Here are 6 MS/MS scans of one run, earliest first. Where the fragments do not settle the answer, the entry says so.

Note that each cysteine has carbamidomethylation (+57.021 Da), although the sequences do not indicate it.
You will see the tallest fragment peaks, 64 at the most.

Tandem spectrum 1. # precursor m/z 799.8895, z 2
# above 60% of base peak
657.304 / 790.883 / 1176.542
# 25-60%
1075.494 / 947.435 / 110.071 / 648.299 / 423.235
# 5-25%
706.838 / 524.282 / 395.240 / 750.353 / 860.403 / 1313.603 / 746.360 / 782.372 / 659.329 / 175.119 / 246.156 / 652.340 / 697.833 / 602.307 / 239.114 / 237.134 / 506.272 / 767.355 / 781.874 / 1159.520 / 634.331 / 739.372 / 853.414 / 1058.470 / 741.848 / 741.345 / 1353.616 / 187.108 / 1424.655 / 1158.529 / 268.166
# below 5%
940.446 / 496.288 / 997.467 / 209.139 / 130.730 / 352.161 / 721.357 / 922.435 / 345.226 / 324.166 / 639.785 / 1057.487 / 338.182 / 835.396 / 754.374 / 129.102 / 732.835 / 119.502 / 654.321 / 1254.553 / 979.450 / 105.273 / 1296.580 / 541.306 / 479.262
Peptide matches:
1) VSVHTQSNSGPCVAR (high, 99%)
Interpreted peaks:
H immonium 110.07
y1 175.12
b2 187.11
int VH-CO 209.14
int VH 237.13
int HT 239.11
y2 246.16
b3-H2O 268.17
int SVH 324.17
int VHT 338.18
y3 345.23
a4 395.24
b4 423.24
a5 496.29
b5-H2O 506.27
b5 524.28
y5 602.31
b6-H2O 634.33
y12-H2O^2 648.30
b6 652.34
y12^2 657.30
y6 659.33
y13-H2O^2 697.83
y13^2 706.84
b7-H2O 721.36
b7 739.37
y14-H2O^2 741.35
y14-NH3^2 741.85
y7 746.36
y14^2 750.35
prec-H2O^2 790.88
b8 853.41
y8 860.40
b9-H2O 922.44
b9 940.45
y9 947.44
b10-H2O 979.45
b10 997.47
y10-H2O 1057.49
y10-NH3 1058.47
y10 1075.49
y11-H2O 1158.53
y11-NH3 1159.52
y11 1176.54
b12 1254.55
y12-NH3 1296.58
y12 1313.60
b13 1353.62
b14 1424.66

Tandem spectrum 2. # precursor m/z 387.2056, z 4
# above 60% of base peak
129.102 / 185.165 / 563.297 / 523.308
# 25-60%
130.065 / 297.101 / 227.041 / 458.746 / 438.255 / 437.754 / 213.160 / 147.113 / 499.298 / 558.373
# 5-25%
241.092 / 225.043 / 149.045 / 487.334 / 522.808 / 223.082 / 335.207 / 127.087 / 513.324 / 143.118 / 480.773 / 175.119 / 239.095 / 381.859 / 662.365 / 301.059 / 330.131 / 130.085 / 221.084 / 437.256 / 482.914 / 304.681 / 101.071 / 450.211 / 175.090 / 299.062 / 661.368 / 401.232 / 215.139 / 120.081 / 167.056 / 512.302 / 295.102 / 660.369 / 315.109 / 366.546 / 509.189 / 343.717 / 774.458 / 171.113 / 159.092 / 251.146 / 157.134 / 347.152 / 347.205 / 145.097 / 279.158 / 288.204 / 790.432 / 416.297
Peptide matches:
1) VKDWTDDQAAKIR (fairly high, 90%)
Interpreted peaks:
Q immonium 101.07
W immonium 159.09
y1 175.12
y2 288.20
y6-NH3^2 335.21
y6^2 343.72
y7^2 401.23
y3 416.30
y8^2 458.75
y12^3 482.91
y4 487.33
y5 558.37

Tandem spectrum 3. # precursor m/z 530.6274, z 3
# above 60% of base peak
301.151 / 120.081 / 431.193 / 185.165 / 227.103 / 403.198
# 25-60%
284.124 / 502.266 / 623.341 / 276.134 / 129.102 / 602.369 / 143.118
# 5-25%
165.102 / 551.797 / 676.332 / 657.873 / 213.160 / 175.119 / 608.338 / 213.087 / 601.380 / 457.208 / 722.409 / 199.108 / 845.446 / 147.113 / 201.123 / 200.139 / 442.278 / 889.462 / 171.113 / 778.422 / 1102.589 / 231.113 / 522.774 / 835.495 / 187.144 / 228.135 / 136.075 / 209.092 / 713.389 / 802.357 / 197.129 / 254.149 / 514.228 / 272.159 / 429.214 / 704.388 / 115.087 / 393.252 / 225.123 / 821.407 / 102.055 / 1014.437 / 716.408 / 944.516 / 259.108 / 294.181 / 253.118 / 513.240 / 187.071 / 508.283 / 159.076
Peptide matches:
1) FQVLSAVENKELGR (high, 99%)
Interpreted peaks:
E immonium 102.06
F immonium 120.08
y1 175.12
int LSA-H2O 254.15
b2-NH3 259.11
int LSA 272.16
b2 276.13
y9^2 508.28
y10^2 551.80
y11^2 608.34
y12^2 657.87
y13-NH3^2 713.39
y6 716.41
y7 845.45
y8 944.52
y10 1102.59

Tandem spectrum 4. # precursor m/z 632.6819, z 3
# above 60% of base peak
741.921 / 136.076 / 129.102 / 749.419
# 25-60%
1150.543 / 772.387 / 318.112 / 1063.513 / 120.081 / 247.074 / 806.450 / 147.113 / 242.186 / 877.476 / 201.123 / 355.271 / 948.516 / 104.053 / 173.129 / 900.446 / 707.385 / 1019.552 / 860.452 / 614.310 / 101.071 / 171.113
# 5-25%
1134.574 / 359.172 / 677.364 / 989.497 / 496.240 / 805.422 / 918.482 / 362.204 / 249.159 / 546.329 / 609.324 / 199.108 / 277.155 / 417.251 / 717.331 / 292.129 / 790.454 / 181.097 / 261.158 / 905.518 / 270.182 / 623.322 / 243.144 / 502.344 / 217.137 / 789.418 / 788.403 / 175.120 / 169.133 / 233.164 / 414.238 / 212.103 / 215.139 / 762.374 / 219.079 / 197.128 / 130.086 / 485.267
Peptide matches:
1) GGTPTPPKEILQMAISQK (fairly high, 90%)
Interpreted peaks:
Q immonium 101.07
M immonium 104.05
y1-H2O 129.10
y1-NH3 130.09
y1 147.11
y3 362.20
y5 546.33
y6 677.36
y13^2 741.92
y7-NH3 788.40
y7 805.42
prec^2 948.52
Probable co-eluting peptide: ISYQYIFSDK (2+), giving b2 201.12, y4 496.24, y5 609.32, y6 772.39, y7 900.45, y8 1063.51, y9 1150.54

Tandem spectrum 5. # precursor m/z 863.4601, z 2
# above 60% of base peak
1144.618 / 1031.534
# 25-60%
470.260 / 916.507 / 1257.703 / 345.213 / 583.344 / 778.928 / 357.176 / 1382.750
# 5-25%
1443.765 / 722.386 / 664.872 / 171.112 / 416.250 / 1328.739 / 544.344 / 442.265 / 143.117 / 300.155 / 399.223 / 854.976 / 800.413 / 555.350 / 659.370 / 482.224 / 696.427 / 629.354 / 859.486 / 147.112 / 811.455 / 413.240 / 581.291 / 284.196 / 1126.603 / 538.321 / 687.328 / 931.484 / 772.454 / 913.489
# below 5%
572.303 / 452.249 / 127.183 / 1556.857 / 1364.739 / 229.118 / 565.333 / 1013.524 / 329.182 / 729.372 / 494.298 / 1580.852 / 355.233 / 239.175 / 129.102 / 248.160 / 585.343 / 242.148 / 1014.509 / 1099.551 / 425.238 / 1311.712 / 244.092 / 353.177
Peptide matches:
1) [Gln->pyro-Glu]-QIQEVLTGTSTPEIAR (low, 55%)
Interpreted peaks:
b3 353.18
b4 482.22
b5 581.29
y5 585.34
y9 931.48
y10-H2O 1014.51
Probable co-eluting peptide: GIIDAILDGSIDKAPTK (2+), giving y1 147.11, b2 171.11, y2 248.16, b3 284.20, y3 345.21, b4 399.22, y4 416.25, b5 470.26, y5 544.34, b6 583.34, y6 659.37, b7 696.43, y7 772.45, b8 811.46, y8 859.49, y9 916.51, y10 1031.53, y11 1144.62, y12 1257.70, b13 1311.71, y13 1328.74, b14 1382.75, y14 1443.77, y15 1556.86, b16 1580.85

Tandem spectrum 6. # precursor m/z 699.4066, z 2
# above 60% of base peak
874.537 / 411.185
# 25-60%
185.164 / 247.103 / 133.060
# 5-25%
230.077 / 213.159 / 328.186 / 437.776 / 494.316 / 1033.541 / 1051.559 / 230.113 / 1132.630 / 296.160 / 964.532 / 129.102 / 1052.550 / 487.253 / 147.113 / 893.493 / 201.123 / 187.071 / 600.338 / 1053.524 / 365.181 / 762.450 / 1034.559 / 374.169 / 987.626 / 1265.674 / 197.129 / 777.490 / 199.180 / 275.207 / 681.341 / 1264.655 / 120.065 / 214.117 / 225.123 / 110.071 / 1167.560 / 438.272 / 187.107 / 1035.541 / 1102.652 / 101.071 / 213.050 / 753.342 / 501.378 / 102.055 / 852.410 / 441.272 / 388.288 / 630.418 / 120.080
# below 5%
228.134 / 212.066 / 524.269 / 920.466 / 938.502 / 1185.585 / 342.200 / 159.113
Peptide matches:
1) [Gln->pyro-Glu]-QIADLPFELLKK (high, 99%)
Interpreted peaks:
Q immonium 101.07
E immonium 102.06
F immonium 120.08
y1-H2O 129.10
y1 147.11
a2 197.13
b2 225.12
y2 275.21
b3 296.16
int PFE 374.17
y3 388.29
b4 411.19
y7^2 437.78
int LPFE 487.25
y8^2 494.32
y4 501.38
b5 524.27
int PFELL 600.34
y5 630.42
y6 777.49
y7 874.54
y8 987.63
y9 1102.65
Probable co-eluting peptide: VLDLIAHMASVNN (2+), giving y1 133.06, b2 213.16, y2 247.10, b3 328.19, b4 441.27, b7 762.45, b8 893.49, b9 964.53, b10 1051.56

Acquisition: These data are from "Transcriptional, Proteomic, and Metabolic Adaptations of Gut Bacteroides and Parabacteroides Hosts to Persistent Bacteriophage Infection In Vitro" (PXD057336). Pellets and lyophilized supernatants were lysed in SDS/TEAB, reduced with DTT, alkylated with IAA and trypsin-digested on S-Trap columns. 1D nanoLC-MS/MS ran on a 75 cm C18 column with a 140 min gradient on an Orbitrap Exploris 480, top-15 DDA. The protease used was trypsin. Acquisition details: instrument Orbitrap Exploris 480, fragmentation HCD.